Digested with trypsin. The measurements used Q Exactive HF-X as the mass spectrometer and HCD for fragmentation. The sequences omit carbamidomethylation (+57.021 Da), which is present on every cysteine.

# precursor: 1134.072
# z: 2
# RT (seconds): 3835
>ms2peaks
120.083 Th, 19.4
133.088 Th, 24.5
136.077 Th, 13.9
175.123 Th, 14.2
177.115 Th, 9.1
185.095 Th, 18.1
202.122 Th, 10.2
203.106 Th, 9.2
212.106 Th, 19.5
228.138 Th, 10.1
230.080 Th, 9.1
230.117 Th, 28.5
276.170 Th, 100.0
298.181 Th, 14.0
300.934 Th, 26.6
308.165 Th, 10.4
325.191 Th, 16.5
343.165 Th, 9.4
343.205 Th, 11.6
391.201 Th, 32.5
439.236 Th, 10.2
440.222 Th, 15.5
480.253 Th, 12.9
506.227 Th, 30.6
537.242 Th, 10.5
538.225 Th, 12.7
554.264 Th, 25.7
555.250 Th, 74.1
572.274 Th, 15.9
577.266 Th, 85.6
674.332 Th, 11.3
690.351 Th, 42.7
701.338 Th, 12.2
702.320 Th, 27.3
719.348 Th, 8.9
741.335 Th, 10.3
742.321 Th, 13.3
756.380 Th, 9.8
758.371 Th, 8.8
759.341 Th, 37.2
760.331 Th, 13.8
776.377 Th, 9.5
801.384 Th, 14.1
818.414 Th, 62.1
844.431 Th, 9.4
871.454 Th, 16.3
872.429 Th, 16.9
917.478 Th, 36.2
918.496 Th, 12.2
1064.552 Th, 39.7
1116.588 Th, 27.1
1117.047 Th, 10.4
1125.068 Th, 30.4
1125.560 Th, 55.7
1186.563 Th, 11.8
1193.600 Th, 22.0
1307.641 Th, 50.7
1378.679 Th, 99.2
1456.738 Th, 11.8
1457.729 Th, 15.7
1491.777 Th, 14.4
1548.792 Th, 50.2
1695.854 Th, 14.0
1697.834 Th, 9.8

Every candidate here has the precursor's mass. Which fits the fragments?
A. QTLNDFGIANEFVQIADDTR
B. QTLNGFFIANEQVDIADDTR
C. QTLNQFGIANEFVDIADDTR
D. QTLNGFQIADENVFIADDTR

A: QTLNDFGIANEFVQIADDTR.

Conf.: 99%
Identified fragments: 276.17 -> y2; 1378.68 -> y12; 577.27 -> y5; 555.25 -> b5-NH3; 818.41 -> y7; 1125.56 -> parent-NH3++; 1307.64 -> y11; 1548.79 -> y14; 690.35 -> y6; 1064.55 -> y9; 759.34 -> b7-NH3; 917.48 -> y8; 391.20 -> y3; 506.23 -> y4; 1125.07 -> parent-H2O++; 230.12 -> b2; 702.32 -> b6-NH3; 554.26 -> b5-H2O; 1193.60 -> y10; 212.11 -> b2-H2O; 120.08 -> immonium F; 872.43 -> b8-NH3; 325.19 -> b3-H2O; 572.27 -> b5; 440.22 -> b4-NH3; 1491.78 -> y13; 175.12 -> y1; 801.38 -> y7-NH3; 1695.85 -> y15; 701.34 -> b6-H2O; 1186.56 -> b11-NH3; 343.21 -> b3; 439.24 -> b4-H2O; 202.12 -> a2; 228.14 -> int. LN; 343.17 -> int. LND; 230.08 -> int. ND; 719.35 -> b6